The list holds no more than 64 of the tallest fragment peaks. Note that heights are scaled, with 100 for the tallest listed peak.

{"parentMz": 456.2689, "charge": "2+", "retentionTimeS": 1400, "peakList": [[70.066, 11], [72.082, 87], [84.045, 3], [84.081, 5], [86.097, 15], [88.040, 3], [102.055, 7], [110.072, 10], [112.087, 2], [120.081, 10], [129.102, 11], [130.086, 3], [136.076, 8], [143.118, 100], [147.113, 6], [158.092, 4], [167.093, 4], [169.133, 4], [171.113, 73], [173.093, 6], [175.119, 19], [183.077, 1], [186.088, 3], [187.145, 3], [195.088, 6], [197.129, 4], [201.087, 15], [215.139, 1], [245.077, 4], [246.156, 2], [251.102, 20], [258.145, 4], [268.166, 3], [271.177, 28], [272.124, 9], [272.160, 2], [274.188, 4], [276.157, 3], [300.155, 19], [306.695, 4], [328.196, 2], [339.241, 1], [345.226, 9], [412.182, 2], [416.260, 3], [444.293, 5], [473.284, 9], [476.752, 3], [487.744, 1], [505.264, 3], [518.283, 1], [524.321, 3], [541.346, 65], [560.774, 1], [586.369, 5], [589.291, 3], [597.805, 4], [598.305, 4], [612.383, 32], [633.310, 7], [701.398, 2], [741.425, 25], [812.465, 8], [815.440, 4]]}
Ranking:
* VAEAPVAVR, near certain, 99%
Mods: none
Molecular formula: C40H70N12O12
Theoretical neutral mass: 910.5236 Da
Share of listed intensity explained: 76%
Bond coverage: 8 of 8
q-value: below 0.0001
Protein: Pyridoxal 5'-phosphate synthase subunit PdxT (pdxT, Q0RNV0)
Location: 157-165
Protein's organism: Frankia alni
Observed mass: 910.523 Da
Order not fixed by the main ion series: none
What each peak is: 143.12 [a2]; 72.08 [imm V]; 171.11 [b2]; 541.35 [y5]; 612.38 [y6]; 271.18 [y5++]; 741.43 [y7]; 300.16 [b3]; 175.12 [y1]; 201.09 [internal AE]; 70.07 [imm P]; 345.23 [y3]; 272.12 [internal AEA]; 812.47 [y8]; 102.06 [imm E]; 173.09 [internal AE-CO]; 444.29 [y4]; 169.13 [internal PV-CO]; 197.13 [internal PV]; 306.70 [y6++]; 158.09 [y1-NH3]; 274.19 [y2]; 268.17 [internal APV]; 84.05 [imm E-H2O]; 524.32 [y5-NH3]; 112.09 [imm R-NH3]; 328.20 [y3-NH3]; 272.16 [a3]; 183.08 [internal AE-H2O]
Probably mixed in: AVGQGHNDLGGLAR (3+, m/z 455.57): 246.16 [y2]; 416.26 [y4]; 473.28 [y5]; 586.37 [y6]; 701.40 [y7]; 815.44 [y8]

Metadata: This sample is of Frankia alni ACN14a origin. Conditions of this sample: strain: ACN14a. Peptides were produced with trypsin as the protease. The data come from Q Exactive.